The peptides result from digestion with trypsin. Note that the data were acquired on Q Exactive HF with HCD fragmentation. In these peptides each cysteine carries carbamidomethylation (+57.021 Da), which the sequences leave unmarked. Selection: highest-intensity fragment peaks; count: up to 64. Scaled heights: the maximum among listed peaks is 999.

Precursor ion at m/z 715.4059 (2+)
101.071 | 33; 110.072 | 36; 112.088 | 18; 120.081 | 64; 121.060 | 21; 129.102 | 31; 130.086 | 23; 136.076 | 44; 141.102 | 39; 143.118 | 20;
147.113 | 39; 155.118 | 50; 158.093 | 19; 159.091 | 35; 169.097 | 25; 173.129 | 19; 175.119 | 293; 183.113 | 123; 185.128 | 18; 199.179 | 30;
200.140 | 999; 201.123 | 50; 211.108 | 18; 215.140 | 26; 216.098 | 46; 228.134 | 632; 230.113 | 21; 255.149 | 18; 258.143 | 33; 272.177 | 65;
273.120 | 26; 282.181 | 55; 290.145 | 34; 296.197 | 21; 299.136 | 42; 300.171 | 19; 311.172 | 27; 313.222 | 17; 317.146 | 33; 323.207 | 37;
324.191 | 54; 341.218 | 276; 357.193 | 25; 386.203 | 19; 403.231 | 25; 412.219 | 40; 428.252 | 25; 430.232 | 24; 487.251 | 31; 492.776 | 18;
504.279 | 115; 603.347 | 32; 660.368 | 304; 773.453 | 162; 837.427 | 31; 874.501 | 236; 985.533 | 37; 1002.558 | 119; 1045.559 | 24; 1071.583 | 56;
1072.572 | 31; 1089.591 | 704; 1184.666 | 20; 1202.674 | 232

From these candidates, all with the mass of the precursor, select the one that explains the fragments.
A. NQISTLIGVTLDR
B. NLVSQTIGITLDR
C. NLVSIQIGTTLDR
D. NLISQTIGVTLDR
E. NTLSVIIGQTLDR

D. How many b and y ions match? 7 for A, 6 for B, 6 for C, 14 for D and 5 for E.

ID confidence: very high
Fragment annotation:
- immonium Q, 101.071
- immonium R-NH3, 112.088
- y1-NH3, 158.093
- internal IS-CO, 173.129
- y1, 175.119
- internal IS-H2O, 183.113
- a2, 200.140
- internal IS, 201.123
- b2-NH3, 211.108
- internal TI, 215.140
- internal SQ, 216.098
- b2, 228.134
- internal QT, 230.113
- internal GVT, 258.143
- y2-NH3, 273.120
- y2, 290.145
- internal SQT-H2O, 299.136
- a3, 313.222
- internal SQT, 317.146
- b3-H2O, 323.207
- b3-NH3, 324.191
- b3, 341.218
- y3-NH3, 386.203
- y3, 403.231
- b4, 428.252
- internal ISQT, 430.232
- y4-NH3, 487.251
- y9-H2O(2+), 492.776
- y4, 504.279
- y5, 603.347
- y6, 660.368
- y7, 773.453
- y8, 874.501
- y9-NH3, 985.533
- y9, 1002.558
- y10-H2O, 1071.583
- y10-NH3, 1072.572
- y10, 1089.591
- y11-H2O, 1184.666
- y11, 1202.674